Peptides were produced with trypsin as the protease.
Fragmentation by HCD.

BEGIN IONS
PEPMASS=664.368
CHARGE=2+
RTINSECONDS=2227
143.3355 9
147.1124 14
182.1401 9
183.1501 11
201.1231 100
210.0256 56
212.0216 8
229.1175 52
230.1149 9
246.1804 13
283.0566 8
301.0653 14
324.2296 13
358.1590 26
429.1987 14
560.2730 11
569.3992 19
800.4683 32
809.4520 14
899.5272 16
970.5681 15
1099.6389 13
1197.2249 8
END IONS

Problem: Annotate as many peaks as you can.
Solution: 147.11 -> y1, 201.12 -> a2, 229.12 -> b2, 246.18 -> y2, 324.23 -> int PII, 358.16 -> b3, 429.20 -> b4, 569.40 -> y5, 800.47 -> y7, 899.53 -> y8, 970.57 -> y9

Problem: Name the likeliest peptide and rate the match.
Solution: DLEAVCQPIIVK, very high

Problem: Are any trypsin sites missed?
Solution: No site was missed.